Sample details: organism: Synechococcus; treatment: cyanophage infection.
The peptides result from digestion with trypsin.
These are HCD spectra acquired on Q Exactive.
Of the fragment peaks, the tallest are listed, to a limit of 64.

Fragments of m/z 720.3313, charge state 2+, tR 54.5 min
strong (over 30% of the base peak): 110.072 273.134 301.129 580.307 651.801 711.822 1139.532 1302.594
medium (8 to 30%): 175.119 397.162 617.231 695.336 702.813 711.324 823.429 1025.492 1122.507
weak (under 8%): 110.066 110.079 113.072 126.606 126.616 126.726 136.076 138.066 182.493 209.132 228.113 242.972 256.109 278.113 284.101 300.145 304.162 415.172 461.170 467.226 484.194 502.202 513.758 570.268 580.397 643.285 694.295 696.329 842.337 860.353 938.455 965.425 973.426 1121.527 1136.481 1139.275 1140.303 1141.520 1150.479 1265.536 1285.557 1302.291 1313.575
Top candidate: HYNSDKDLYER, very strong
Elemental formula: C62H90N18O22; Theoretical neutral mass: 1438.6477 Da; Intensity explained: 91%; Bond coverage: 10 of 10; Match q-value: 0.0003; Order not shown by the fragments: none
Marked peaks:
301.129	b2
1139.532	y9
110.072	imm. H
273.134	a2
651.801	y10^2
711.822	prec-NH3^2
1302.594	y10
580.307	y4
823.429	y6
175.119	y1
711.324	prec-H2O^2
1025.492	y8
397.162	b3-H2O
617.231	b5
1122.507	y9-NH3
695.336	y5
415.172	b3
860.353	b7
938.455	y7
1265.536	b10
136.076	imm. Y
842.337	b7-H2O
570.268	y9^2
467.226	y3
502.202	b4
1285.557	y10-NH3
643.285	y10-NH3^2
278.113	internal YN
484.194	b4-H2O
973.426	b8
304.162	y2
1121.527	y9-H2O